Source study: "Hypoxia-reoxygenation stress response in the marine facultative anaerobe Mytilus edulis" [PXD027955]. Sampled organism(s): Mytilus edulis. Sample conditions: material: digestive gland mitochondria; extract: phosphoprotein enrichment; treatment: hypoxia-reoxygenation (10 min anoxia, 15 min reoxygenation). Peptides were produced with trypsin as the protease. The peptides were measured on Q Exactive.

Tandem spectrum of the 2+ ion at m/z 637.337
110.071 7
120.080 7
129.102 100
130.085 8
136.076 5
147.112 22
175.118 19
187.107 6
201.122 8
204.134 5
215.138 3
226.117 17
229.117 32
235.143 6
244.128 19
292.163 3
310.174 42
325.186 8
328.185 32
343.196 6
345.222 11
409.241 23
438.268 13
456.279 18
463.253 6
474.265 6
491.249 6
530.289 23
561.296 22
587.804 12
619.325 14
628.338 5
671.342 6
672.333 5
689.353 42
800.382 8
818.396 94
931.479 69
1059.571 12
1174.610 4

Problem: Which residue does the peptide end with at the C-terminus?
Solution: Arginine (R)

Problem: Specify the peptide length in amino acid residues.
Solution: Residues: 11.

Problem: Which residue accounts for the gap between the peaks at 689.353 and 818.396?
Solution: Difference 129.043, in line with glutamate (E) (residue mass 129.043).

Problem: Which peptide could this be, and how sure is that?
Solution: VDKLEQSEAVR [0.90]

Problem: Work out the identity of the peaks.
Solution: 175.12 (y1), 345.22 (y3), 474.27 (y4), 561.30 (y5), 689.35 (y6), 818.40 (y7), 931.48 (y8), 1059.57 (y9), 530.29 (y9^2+), 1174.61 (y10), 587.80 (y10^2+), 343.20 (b3), 456.28 (b4), 671.34 (y6-H2O), 672.33 (y6-NH3), 800.38 (y7-H2O), 325.19 (b3-H2O), 438.27 (b4-H2O), 187.11 (a2), 628.34 (precursor-H2O^2+), 244.13 (int(DK))